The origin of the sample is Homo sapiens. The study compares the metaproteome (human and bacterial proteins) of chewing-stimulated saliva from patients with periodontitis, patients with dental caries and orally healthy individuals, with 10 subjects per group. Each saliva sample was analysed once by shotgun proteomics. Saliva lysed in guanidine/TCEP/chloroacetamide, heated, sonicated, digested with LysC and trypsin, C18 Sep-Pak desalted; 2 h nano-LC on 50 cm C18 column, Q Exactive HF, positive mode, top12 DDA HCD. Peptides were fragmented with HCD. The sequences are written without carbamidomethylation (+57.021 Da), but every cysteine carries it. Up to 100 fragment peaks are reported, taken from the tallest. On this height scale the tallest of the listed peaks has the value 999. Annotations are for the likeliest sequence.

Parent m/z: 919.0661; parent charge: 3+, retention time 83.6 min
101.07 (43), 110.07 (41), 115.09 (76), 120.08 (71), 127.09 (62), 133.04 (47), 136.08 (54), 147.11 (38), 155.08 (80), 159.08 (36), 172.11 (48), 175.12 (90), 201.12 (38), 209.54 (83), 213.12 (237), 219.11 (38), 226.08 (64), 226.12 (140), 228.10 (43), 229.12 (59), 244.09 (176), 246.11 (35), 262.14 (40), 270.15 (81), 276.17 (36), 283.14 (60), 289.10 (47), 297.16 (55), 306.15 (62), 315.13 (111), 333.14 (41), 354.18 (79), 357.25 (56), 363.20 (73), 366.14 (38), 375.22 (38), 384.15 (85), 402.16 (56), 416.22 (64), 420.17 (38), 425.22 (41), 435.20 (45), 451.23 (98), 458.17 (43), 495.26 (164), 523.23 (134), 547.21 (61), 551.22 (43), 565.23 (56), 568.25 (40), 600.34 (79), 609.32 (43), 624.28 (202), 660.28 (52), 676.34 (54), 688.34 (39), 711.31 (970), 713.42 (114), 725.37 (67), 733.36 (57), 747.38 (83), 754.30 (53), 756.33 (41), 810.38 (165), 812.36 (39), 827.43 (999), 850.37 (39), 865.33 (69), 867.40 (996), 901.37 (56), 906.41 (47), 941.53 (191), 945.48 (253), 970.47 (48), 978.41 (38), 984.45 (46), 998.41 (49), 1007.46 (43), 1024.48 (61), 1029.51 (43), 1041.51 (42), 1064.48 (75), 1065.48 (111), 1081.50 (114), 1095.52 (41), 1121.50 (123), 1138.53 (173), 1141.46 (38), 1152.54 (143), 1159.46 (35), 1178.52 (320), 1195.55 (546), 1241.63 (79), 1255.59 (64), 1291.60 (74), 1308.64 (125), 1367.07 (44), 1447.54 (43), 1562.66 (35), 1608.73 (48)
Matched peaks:
101.07 immonium Q
120.08 immonium F
133.04 immonium C(cam)
136.08 immonium Y
159.08 int. SA
175.12 y1+
228.10 int. SSA-H2O
244.09 b3-H2O+
246.11 int. SSA
276.17 y2+
289.10 int. CQ
315.13 b4-H2O+
333.14 b4+
363.20 y3+
402.16 b5-H2O+
420.17 b5+
523.23 y4+
565.23 b6-H2O+
624.28 y5+
711.31 y6+
754.30 b9+
810.38 y7+
850.37 y8-NH3+
867.40 y8+
901.37 b10+
1007.46 y9-NH3+
1024.48 y9+
1064.48 y10-NH3+
1081.50 y10+
1121.50 y11-NH3+
1138.53 y11+
1159.46 b14+
1178.52 y12-NH3+
1195.55 y12+
1291.60 y13-NH3+
1308.64 y13+
1447.54 b16+
Proposed sequence: SSSASYGGGFGGGSCQLGGGR[Deamidated]GVSTCSTR
Match confidence: secure
Mods: citrullination on R21
Calculated monoisotopic mass: 2754.1722 Da
Precursor error: +1.5 ppm
Share of listed intensity explained: 50%
Protein match: Keratin, type I cytoskeletal 13 (KRT13, P13646)
Measured neutral mass: 2754.176 Da